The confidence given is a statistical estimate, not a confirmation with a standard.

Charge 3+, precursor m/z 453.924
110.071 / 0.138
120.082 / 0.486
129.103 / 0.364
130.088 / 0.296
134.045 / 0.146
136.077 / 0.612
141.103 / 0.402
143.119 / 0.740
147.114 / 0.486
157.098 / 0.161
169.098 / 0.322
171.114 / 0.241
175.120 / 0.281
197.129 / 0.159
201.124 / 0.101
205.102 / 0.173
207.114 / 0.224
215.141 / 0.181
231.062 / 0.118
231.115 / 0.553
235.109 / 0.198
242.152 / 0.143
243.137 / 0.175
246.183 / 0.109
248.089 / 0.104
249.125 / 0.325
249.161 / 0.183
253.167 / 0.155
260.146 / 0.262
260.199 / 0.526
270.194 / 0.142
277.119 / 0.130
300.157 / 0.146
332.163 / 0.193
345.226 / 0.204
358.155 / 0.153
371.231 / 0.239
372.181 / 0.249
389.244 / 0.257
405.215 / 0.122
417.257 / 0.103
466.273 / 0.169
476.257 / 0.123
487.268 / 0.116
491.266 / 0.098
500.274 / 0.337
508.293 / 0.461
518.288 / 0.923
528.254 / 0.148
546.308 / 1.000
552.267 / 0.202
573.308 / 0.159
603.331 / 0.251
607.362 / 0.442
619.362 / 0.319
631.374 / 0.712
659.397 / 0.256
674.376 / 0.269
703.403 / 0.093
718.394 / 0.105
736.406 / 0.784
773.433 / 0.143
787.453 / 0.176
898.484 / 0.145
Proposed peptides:
#1 PAYLQLAHGYVK	0.99
Intensity explained: 24%
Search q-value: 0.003
Precursor neutral mass: 1358.750 Da
Cleavage: one end was not made by the enzyme
Order not shown by the fragments: P1-A2, L4-Q5, L6-A7
Assignments: {"110.071": "H immonium", "129.103": "y1-18", "130.088": "y1-17", "136.077": "Y immonium", "141.103": "a2", "147.114": "y1", "169.098": "b2", "246.183": "y2", "332.163": "b3", "358.155": "int(HGY)", "405.215": "int(YLQ)", "466.273": "y4", "476.257": "b9^2", "573.308": "b5", "603.331": "y5", "787.453": "y7", "898.484": "y8-17"}

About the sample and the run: Sample source (organism): Homo sapiens. The study looks for proteins that bind glyceraldehyde-3-phosphate (GAP) in colorectal cancer cells, as part of work linking microbial GABA, TPI1-generated GAP and YAP signalling in obesity-associated colorectal cancer. RKO cell lysates were incubated with GAP or DMSO vehicle in a drug affinity responsive target stability (DARTS) experiment, with three replicates each, and analysed by label-free proteomics. The digesting enzyme was trypsin. Mass spectrometer: Orbitrap Fusion Lumos. Fragmentation method: HCD.